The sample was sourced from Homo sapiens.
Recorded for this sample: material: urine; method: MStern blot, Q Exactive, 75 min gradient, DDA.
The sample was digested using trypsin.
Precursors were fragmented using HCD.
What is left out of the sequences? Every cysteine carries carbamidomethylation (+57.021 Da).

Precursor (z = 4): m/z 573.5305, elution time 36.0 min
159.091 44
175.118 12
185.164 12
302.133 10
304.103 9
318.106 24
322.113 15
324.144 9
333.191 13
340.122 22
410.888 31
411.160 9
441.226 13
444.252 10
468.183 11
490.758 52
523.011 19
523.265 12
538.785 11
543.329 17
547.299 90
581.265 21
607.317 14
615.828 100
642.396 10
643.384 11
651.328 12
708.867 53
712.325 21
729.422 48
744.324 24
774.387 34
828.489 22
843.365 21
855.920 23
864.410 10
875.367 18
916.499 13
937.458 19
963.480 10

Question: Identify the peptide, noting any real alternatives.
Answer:
1. DSHAGLYMWHLVGHQRNNR [firm]

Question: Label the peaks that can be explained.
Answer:
615.828: y10²⁺
547.299: y9²⁺
708.867: y11²⁺
490.758: y8²⁺
159.091: imm W
774.387: y12²⁺
410.888: y10³⁺
744.324: b7
855.920: y13²⁺
340.122: b3
581.265: b6
523.011: y17⁴⁺
875.367: b8
322.113: b3-H2O
607.317: y10-NH3²⁺
441.226: y7²⁺
651.328: y16³⁺
175.118: y1
523.265: y17⁴⁺ M+1
468.183: b5
538.785: y9-NH3²⁺
963.480: y8-NH3
864.410: y7-NH3
324.144: internal-WH
411.160: b4